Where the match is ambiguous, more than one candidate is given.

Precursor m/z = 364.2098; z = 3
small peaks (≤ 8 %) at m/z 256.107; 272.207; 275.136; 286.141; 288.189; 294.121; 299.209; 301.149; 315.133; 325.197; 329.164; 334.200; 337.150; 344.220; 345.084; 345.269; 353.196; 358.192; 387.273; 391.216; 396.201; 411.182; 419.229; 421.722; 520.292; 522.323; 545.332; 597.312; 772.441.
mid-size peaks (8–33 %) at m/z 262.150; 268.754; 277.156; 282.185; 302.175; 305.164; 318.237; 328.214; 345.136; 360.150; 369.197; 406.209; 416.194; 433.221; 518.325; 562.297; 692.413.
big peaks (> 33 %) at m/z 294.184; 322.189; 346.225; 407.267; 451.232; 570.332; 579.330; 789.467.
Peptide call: MAVPIKEFR
Chance of being right: 99%
PTMs: none
Calculated monoisotopic mass: 1089.6005 Da
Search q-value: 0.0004
Identified fragments: y4 579.330, y2 322.189, y3 451.232, y6 789.467, y5 692.413, y3-H2O 433.221, y4-NH3 562.297, y2-NH3 305.164, y6-NH3 772.441

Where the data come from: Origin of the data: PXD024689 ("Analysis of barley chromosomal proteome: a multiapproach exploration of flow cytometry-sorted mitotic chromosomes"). Sample source (organism): Hordeum vulgare. Formaldehyde-fixed flow-sorted chromosomes were decrosslinked by heat, DNA digested by nuclease, proteins digested with trypsin in-gel or in-solution, peptides fractionated by SCX or reversed-phase microgradient, then nanoLC-MS/MS on a maXis UHR-Q-TOF, top-5 data-dependent CID. Sample details: strain: Morex. The protease used was trypsin. The experiment used maXis as its mass spectrometer.